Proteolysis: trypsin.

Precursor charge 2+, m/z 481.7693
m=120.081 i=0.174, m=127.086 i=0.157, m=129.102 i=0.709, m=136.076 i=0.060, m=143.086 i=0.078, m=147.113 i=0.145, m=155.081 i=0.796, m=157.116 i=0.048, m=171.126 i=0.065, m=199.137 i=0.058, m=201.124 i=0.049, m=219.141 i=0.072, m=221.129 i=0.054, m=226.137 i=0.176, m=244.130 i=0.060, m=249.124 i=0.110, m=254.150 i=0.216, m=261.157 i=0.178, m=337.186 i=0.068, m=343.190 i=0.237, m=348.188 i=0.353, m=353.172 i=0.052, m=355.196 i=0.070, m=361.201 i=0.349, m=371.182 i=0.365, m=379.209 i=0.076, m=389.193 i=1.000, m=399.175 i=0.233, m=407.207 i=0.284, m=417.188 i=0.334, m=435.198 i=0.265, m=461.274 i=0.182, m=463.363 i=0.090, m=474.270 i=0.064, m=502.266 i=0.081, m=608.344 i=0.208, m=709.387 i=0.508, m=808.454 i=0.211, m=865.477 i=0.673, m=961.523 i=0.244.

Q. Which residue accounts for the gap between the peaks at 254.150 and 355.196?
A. The interval measures 101.046 and matches threonine (T), residue mass 101.048.

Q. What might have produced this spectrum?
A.
#1 PGVTFLSNK: 99%

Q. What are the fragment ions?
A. imm(F) 120.081; a2 127.086; y1-H2O 129.102; y1 147.113; b2 155.081; int. VT 201.124; int. TF-CO 221.129; y2-NH3 244.130; int. TF 249.124; b3 254.150; y2 261.157; b4-H2O 337.186; y3 348.188; b4 355.196; y4 461.274; a5 474.270; b5 502.266; y5 608.344; y6 709.387; y7 808.454; y8 865.477

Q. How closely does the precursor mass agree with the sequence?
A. Referenced to the computed m/z of 481.7689, the error is +0.8 ppm.

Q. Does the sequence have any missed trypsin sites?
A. The peptide contains none.